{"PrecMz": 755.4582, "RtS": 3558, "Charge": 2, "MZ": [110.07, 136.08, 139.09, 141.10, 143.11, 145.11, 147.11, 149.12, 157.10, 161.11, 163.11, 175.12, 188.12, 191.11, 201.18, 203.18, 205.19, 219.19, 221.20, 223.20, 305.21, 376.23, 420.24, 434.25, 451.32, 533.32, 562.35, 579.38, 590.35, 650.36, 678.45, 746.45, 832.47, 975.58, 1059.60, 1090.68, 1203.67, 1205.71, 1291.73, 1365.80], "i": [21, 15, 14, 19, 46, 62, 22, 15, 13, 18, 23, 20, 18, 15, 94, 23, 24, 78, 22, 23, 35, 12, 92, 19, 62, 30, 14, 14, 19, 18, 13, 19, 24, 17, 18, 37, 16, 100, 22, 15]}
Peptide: [+304.2054]-N[+0.9840]GLLEVQK[+304.2054]
Probability: 0.95
Precursor error: -0.3 ppm; Intensity explained: 29%; Precursor neutral mass: 1508.902 Da; Residues the ladder does not order: G2-L3, L4-E5
Peaks accounted for:
451.32: y1
579.38: y2
678.45: y3
1090.68: y7
420.24: b1
590.35: b3
832.47: b5
1059.60: b7
562.35: a3
746.45: parent-18^2
305.21: whole tag

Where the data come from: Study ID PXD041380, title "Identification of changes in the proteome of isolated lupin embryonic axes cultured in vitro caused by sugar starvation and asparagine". Species listed for the study: Lupinus albus and Lupinus mutabilis. Recorded for this sample: material: embryonic axes; time: 96 h in vitro culture; medium: Heller medium. The proteins were cleaved with trypsin. Instrument for these spectra: Q Exactive.